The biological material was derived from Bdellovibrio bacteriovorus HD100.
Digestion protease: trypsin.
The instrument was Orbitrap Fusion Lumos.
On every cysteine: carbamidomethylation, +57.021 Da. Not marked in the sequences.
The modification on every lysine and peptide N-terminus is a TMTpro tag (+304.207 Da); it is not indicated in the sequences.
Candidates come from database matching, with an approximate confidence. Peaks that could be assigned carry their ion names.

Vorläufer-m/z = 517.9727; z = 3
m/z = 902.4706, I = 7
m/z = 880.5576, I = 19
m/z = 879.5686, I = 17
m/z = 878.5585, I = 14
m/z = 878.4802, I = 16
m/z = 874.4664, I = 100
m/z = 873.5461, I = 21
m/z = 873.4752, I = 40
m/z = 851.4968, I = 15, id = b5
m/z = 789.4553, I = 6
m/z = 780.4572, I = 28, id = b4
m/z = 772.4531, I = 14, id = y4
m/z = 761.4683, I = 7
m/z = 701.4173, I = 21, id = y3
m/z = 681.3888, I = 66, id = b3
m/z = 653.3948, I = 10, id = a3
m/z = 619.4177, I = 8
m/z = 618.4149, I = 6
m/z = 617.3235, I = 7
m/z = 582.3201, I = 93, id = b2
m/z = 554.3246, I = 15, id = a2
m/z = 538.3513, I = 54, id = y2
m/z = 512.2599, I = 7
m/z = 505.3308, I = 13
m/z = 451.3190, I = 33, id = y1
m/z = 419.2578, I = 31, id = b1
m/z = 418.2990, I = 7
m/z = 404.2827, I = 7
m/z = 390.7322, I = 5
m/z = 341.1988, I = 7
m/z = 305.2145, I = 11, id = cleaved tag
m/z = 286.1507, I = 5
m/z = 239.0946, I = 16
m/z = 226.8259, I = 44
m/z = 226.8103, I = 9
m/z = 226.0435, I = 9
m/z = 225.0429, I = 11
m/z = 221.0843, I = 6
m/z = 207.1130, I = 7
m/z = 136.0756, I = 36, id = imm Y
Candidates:
  NYVVAYSK (very strong)
Chemical formula: C60[13C]14H116N12[15N]4O19; Calculated monoisotopic mass: 1550.8954 Da; Precursor error: +0.6 ppm; Matched intensity: 50%; Protein's organism: Bdellovibrio bacteriovorus